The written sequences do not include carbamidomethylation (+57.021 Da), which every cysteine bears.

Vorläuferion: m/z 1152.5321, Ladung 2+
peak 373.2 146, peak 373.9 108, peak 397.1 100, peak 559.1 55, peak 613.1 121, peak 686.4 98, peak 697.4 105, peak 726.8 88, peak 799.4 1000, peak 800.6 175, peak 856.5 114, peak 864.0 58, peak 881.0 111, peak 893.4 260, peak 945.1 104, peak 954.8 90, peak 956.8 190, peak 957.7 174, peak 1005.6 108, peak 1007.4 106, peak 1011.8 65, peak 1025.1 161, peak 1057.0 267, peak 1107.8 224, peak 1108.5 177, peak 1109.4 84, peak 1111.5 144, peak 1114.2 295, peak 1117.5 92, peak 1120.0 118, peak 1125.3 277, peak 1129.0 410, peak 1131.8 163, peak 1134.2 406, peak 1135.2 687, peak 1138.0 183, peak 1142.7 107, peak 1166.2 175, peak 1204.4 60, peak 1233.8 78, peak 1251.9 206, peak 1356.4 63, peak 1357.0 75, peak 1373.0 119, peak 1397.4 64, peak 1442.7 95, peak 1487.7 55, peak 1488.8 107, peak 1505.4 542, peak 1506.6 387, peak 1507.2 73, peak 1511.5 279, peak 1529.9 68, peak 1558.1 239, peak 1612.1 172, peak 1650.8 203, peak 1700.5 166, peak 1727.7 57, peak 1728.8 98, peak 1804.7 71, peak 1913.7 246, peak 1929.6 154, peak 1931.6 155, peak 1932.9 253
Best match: DVMETGDPSTETEIPETVPTR (0.90)
Elemental formula: C95H154N24O40S; Mass error: +0.9 ppm; Intensity explained: 26%; Cleavages seen: 4 of 20; Species: Ceratopteris richardii; Observed mass: 2303.050 Da; Residues whose order the peaks leave open: D1-T5, G6-E11, T12-I14, P15-V18, P19-R21
Identified fragments:
peak 373.2 146 <y3>, peak 373.9 108 <?>, peak 397.1 100 <?>, peak 559.1 55 <b5-NH3>, peak 613.1 121 <?>, peak 686.4 98 <?>, peak 697.4 105 <?>, peak 726.8 88 <?>, peak 799.4 1000 <y7>, peak 800.6 175 <y7+i>, peak 856.5 114 <?>, peak 864.0 58 <?>, peak 881.0 111 <?>, peak 893.4 260 <?>, peak 945.1 104 <?>, peak 954.8 90 <?>, peak 956.8 190 <?>, peak 957.7 174 <?>, peak 1005.6 108 <?>, peak 1007.4 106 <?>, peak 1011.8 65 <?>, peak 1025.1 161 <?>, peak 1057.0 267 <?>, peak 1107.8 224 <?>, peak 1108.5 177 <?>, peak 1109.4 84 <?>, peak 1111.5 144 <?>, peak 1114.2 295 <?>, peak 1117.5 92 <?>, peak 1120.0 118 <?>, peak 1125.3 277 <?>, peak 1129.0 410 <?>, peak 1131.8 163 <?>, peak 1134.2 406 <?>, peak 1135.2 687 <?>, peak 1138.0 183 <?>, peak 1142.7 107 <y10>, peak 1166.2 175 <?>, peak 1204.4 60 <?>, peak 1233.8 78 <?>, peak 1251.9 206 <?>, peak 1356.4 63 <?>, peak 1357.0 75 <?>, peak 1373.0 119 <?>, peak 1397.4 64 <?>, peak 1442.7 95 <y13-NH3>, peak 1487.7 55 <b14-H2O>, peak 1488.8 107 <?>, peak 1505.4 542 <b14>, peak 1506.6 387 <b14+i>, peak 1507.2 73 <?>, peak 1511.5 279 <?>, peak 1529.9 68 <?>, peak 1558.1 239 <?>, peak 1612.1 172 <?>, peak 1650.8 203 <?>, peak 1700.5 166 <?>, peak 1727.7 57 <?>, peak 1728.8 98 <y16>, peak 1804.7 71 <a17>, peak 1913.7 246 <b18-H2O>, peak 1929.6 154 <?>, peak 1931.6 155 <?>, peak 1932.9 253 <?>

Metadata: The material is from Ceratopteris richardii. Sample conditions: run type: fraction series; material: frond extract; extract: native extract, size exclusion chromatography. The proteins had been digested by trypsin. The instrument was Orbitrap Fusion. Fragment masses are of low resolution, good to about 0.5 m/z.